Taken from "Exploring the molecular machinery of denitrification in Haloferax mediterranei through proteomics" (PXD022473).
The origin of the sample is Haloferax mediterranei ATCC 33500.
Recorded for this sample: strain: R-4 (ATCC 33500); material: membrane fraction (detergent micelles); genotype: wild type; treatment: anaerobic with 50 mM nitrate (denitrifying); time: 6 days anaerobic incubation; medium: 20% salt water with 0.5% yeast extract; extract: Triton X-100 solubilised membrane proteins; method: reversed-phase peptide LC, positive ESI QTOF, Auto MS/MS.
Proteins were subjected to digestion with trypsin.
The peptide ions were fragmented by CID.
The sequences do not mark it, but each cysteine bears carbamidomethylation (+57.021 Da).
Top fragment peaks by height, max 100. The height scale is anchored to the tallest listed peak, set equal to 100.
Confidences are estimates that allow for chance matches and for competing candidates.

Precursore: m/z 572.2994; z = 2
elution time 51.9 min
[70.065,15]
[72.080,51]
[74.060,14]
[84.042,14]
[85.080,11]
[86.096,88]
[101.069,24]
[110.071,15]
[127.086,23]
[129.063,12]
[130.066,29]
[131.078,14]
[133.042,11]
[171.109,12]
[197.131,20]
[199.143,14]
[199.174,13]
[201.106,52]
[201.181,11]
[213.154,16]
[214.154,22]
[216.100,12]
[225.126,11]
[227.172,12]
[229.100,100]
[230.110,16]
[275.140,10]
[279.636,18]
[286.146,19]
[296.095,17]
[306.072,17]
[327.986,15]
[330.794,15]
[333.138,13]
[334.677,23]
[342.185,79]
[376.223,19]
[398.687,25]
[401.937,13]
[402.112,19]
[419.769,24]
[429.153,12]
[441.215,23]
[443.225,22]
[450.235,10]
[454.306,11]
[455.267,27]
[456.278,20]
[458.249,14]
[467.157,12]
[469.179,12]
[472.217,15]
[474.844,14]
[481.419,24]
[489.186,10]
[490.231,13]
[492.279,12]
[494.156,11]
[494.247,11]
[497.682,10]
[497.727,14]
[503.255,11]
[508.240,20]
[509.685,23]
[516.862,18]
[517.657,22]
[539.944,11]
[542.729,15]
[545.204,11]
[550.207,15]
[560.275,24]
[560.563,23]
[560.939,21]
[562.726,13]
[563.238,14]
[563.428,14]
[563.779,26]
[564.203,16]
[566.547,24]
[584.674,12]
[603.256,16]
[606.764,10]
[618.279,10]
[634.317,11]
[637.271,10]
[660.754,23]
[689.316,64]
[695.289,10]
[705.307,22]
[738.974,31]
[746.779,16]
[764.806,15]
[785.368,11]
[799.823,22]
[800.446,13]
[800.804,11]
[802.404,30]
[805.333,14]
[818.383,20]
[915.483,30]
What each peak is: 560.28 is y5; 689.32 is y6; 802.40 is y7; 915.48 is y8; 458.25 is y8 2+; 229.10 is b2; 342.19 is b3; 455.27 is b4; 286.15 is y2-H2O; 472.22 is y4-NH3; 785.37 is y7-NH3; 70.07 is a1; 201.11 is a2; 563.78 is parent-NH3 2+; 86.10 is imm. L/I; 101.07 is imm. Q
Shortlist:
1. (+26)-AMILEAQGER, 0.30
Precursor neutral mass: 1142.584 Da